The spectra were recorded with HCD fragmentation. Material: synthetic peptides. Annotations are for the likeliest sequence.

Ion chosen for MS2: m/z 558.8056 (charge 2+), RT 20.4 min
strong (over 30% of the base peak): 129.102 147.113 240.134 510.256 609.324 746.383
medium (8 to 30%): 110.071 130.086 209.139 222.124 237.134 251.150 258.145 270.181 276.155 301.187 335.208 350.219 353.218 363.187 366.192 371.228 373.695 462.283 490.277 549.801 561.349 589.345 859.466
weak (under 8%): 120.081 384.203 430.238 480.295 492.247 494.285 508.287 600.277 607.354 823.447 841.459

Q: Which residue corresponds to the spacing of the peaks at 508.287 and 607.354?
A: The gap is 99.067, which matches valine (V), residue mass 99.068.

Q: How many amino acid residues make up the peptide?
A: A total of 9 residues.

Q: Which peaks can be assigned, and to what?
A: H immonium = 110.071, F immonium = 120.081, y1-18 = 129.102, y1-17 = 130.086, y1 = 147.113, internal-HV-28 = 209.139, internal-HV = 237.134, b2-18 = 240.134, internal-LH = 251.150, b2 = 258.145, y2 = 276.155, internal-LHV = 350.219, b3-18 = 353.218, y3 = 363.187, b3 = 371.228, y6^2 = 373.695, internal-HVF = 384.203, y7^2 = 430.238, a4 = 480.295, b4-18 = 490.277, y4-18 = 492.247, y8^2 = 494.285, b4 = 508.287, y4 = 510.256, precursor-18^2 = 549.801, b5-18 = 589.345, b5 = 607.354, y5 = 609.324, y6 = 746.383, b7-18 = 823.447, b7 = 841.459, y7 = 859.466

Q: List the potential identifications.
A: EKLHVFSEK 0.99

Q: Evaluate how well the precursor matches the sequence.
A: Error -0.8 ppm vs. calculated m/z 558.8060.